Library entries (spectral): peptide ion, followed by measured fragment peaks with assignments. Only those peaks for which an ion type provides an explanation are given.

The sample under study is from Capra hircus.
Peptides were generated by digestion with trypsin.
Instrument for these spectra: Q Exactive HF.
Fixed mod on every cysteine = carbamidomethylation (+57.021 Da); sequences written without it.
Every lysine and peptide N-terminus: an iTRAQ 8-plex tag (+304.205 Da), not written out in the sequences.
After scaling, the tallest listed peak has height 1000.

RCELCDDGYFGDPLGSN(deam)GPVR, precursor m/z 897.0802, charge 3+
133.043 : 69 "immonium C(cam)"
136.076 : 481 "immonium Y"
155.082 : 33 "internal GP"
175.119 : 164 "y1"
183.150 : 108 "internal PL-CO"
197.129 : 39 "internal PV"
211.145 : 32 "internal PL"
231.160 : 41 "b1++"
320.126 : 59 "internal FGD"
354.213 : 54 "y3-NH3"
375.696 : 138 "b3++"
411.237 : 59 "y4-NH3"
428.262 : 1000 "y4"
432.237 : 40 "b4++"
461.308 : 41 "b1"
512.250 : 66 "b5++"
569.765 : 202 "b6++"
618.280 : 43 "b7-H2O++"
627.277 : 286 "b7++"
630.324 : 40 "y6"
655.792 : 311 "b8++"
687.340 : 174 "y7"
722.386 : 32 "a3"
733.358 : 72 "b3-NH3"
737.314 : 48 "b9++"
750.386 : 76 "b3"
800.429 : 71 "y8"
846.443 : 51 "b4-NH3"
863.466 : 32 "b4"
880.456 : 43 "y9-NH3"
1069.536 : 92 "y11"
1138.527 : 63 "b6"
1253.553 : 99 "b7"
1310.580 : 87 "b8"
How sure: 98%